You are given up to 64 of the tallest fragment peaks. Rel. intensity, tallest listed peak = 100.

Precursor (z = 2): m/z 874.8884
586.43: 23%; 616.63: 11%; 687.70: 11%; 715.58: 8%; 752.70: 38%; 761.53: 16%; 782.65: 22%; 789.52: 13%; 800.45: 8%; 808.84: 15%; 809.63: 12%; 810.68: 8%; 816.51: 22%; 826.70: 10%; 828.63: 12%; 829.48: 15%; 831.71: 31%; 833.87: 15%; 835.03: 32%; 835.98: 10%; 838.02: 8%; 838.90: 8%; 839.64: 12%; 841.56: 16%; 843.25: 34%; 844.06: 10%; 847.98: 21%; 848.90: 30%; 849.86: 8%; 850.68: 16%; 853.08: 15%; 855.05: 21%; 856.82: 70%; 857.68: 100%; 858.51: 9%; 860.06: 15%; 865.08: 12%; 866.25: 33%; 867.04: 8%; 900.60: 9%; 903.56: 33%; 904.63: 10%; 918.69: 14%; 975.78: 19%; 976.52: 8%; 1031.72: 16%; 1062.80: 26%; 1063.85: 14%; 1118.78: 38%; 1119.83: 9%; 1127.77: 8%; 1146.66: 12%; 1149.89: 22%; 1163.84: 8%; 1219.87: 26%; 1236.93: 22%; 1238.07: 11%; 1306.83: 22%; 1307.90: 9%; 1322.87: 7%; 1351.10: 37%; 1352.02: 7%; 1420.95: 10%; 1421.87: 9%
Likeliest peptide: LNTNSTSQSTEYEM(+15.99)K, 99%
Modifications: oxidation on M14
Chemical formula: C70H113N19O31S
Calculated mass: 1747.7571 Da
Share of listed intensity explained: 31%
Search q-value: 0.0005
Taxon: Selaginella moellendorffii
Peak assignments: 586.43 [y4] | 715.58 [y5] | 752.70 [y13-18^2] | 761.53 [y13^2] | 816.51 [y6] | 828.63 [b8-18] | 829.48 [b8-17] | 866.25 [precursor-18^2] | 903.56 [y7] | 904.63 [y7 isotope] | 1031.72 [y8] | 1118.78 [y9] | 1119.83 [y9 isotope] | 1146.66 [b11-17] | 1163.84 [b11] | 1219.87 [y10] | 1306.83 [y11] | 1307.90 [y11 isotope] | 1420.95 [y12] | 1421.87 [y12 isotope]

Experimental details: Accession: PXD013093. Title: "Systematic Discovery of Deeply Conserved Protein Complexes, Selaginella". The sample was sourced from Selaginella moellendorffii. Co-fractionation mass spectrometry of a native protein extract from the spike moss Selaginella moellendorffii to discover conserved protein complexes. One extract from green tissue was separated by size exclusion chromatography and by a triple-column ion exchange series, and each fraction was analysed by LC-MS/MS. Recorded for this sample: run type: fraction series; material: green tissue; extract: native protein extract, size exclusion chromatography; fraction: SEC fraction 23. Proteins were subjected to digestion with trypsin. Acquisition was done on Orbitrap Fusion Lumos. Fragments were measured at unit resolution, so match them within 0.5 m/z.